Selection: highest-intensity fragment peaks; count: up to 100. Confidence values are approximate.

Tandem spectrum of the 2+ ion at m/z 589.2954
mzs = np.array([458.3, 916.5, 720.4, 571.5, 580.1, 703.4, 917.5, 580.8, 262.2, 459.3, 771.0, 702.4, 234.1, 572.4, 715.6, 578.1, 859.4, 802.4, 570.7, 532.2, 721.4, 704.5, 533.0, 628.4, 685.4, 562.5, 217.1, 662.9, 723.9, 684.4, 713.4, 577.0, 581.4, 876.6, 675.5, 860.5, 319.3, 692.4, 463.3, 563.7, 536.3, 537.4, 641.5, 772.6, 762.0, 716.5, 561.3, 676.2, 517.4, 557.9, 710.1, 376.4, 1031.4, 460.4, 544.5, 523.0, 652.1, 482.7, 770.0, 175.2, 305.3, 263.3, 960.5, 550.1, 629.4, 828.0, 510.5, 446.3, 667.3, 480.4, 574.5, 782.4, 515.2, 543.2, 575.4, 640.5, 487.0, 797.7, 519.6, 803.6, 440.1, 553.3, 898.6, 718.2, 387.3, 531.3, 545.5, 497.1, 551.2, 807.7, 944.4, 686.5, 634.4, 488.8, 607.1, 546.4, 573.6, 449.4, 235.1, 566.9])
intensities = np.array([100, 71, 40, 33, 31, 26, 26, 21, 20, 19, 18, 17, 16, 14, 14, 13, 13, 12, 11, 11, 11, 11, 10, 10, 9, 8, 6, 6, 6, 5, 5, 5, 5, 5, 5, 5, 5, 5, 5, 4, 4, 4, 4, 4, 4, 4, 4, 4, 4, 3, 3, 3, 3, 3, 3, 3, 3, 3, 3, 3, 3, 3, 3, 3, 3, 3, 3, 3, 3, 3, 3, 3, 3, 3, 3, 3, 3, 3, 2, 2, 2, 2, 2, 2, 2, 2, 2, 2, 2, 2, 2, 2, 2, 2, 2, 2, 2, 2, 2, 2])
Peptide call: NFGGSSGIPVDK
ID confidence: 0.99
Molecular formula: C51H80N14O18
Precursor mass error: -1.1 ppm
Matched intensity: 63%
Bonds covered: 7 of 11
Measured neutral mass: 1176.576 Da
Assigned peaks: a2 234.1, y2 or b2 262.2, b3 319.3, b5-NH3 446.3, y4 458.3, y4 M+1 459.3, b5 463.3, b6-H2O or y11(2+) 532.2, y5 571.5, y5 M+1 572.4, precursor-H2O(2+) 580.1, y6 628.4, y6 M+1 629.4, b8-H2O 702.4, b8-NH3 703.4, b8-NH3 M+1 704.5, y7 715.6, y7 M+1 716.5, b8 720.4, b8 M+1 721.4, y8 802.4, y9 859.4, y9 M+1 860.5, y10 916.5, y10 M+1 917.5

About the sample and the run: Species in the dataset: Bathymodiolus thermophilus and Bathymodiolus azoricus. Experimental condition: material: gill tissue. Cleaved with trypsin. Fragments were measured at unit resolution, so match them within 0.5 m/z.